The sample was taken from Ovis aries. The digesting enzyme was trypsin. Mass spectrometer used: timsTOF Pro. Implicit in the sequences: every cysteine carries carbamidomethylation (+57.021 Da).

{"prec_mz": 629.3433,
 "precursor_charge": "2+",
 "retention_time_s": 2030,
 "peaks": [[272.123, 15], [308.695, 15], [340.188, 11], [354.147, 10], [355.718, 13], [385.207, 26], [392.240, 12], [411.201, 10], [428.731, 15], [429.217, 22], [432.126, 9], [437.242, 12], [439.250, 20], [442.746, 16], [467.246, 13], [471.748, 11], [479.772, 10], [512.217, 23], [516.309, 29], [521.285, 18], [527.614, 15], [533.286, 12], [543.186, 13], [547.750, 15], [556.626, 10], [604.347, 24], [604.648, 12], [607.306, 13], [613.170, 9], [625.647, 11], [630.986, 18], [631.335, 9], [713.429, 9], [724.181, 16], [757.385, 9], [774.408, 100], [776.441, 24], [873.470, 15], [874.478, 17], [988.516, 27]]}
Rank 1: GVIDVGNSLIDR (probable, 90%)
PTMs: none
Formula: C53H92N16O19
Theoretical neutral mass: 1256.6725 Da
Bond coverage: 4 of 11
Precursor neutral mass: 1256.672 Da
Order taken from the database: G1-I3, G6-S8, L9-R12
Explained peaks: [(272.123, "DVG internal"), (385.207, "b4"), (428.731, "y8-17(2+)"), (437.242, "y8(2+)"), (516.309, "y4"), (757.385, "y7-17"), (774.408, "y7"), (873.470, "y8"), (988.516, "y9")]